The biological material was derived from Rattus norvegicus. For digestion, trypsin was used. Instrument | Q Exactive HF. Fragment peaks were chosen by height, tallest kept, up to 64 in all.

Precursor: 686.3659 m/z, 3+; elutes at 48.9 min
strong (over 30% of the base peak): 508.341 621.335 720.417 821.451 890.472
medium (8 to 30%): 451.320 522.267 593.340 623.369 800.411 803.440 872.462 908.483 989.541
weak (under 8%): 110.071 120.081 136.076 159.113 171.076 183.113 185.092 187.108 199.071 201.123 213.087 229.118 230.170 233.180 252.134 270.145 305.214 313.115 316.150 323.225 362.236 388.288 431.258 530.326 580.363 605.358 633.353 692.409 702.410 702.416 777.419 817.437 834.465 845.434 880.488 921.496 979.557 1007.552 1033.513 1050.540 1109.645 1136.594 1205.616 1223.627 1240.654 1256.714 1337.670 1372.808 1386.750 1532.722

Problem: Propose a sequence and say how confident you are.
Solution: (+304.21)-GC(+57.02)VVTSVESNPDGK(+304.21) (very strong)

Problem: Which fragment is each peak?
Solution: 159.113 is SV-CO internal, 183.113 is VT-H2O internal, 185.092 is PD-CO internal, 187.108 is SV internal, 201.123 is VT internal, 213.087 is PD internal, 229.118 is VE internal, 305.214 is intact tag, 316.150 is SVE internal, 362.236 is b1, 451.320 is y1, 508.341 is y2, 522.267 is b2, 593.340 is a3, 605.358 is y3-H2O, 621.335 is b3, 623.369 is y3, 702.410 is y4-H2O, 803.440 is b5-H2O, 817.437 is y5-NH3, 821.451 is b5, 834.465 is y5, 880.488 is a6, 890.472 is b6-H2O, 908.483 is b6, 921.496 is y6, 979.557 is a7, 989.541 is b7-H2O, 1007.552 is b7, 1033.513 is y7-NH3, 1050.540 is y7, 1136.594 is b8, 1205.616 is b9-H2O, 1223.627 is b9, 1337.670 is b10, 1532.722 is b12-NH3

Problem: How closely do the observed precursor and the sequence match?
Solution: Error +0.1 ppm vs. calculated m/z 686.3658.

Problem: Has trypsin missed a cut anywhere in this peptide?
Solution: Missed sites: 0.

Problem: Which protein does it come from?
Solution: Pleckstrin (Plek, Q4KM33), residues 294 to 307.